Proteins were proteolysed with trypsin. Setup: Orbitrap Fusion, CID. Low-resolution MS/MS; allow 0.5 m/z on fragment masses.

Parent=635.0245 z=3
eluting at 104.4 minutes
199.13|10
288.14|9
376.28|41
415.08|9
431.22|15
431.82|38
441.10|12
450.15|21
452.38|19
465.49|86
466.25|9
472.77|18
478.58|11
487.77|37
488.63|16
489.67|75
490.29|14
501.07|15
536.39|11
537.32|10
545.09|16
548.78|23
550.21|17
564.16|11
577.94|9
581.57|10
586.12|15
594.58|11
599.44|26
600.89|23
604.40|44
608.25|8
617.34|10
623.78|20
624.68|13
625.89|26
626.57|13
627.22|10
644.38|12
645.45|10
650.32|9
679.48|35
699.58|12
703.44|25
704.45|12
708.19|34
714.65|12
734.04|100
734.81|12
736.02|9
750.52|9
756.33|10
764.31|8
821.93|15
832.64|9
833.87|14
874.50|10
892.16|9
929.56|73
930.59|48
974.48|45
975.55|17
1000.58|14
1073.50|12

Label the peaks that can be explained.
- 376.28: y1
- 604.40: y3
- 703.44: y4
- 832.64: y5
- 929.56: y6
- 465.49: y6++
- 1000.58: y7
- 501.07: y7++
- 679.48: y8++
- 821.93: y11++
- 452.38: b6++
- 974.48: b7
- 487.77: b7++
- 536.39: b8++
- 600.89: b9++
- 650.32: b10++
- 708.19: b11++
- 764.31: b12++
- 704.45: y4 iso1
- 930.59: y6 iso1
- 975.55: b7 iso1

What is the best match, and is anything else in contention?
MEGDLK[TMT6plex]APEVDIK[TMT6plex]
Match confidence: confident, 99%

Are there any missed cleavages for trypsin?
Uncut after K6; total 1.

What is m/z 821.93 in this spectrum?
For m/z 821.93, the assignment is y11++: the last 11 residues (GDLKAPEVDIK), charge 2+.

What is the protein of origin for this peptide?
Neuroblast differentiation-associated protein AHNAK (AHNAK, Q09666), residues 4026 to 4038.

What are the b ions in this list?
b6, b7, b8, b9, b10, b11 and b12.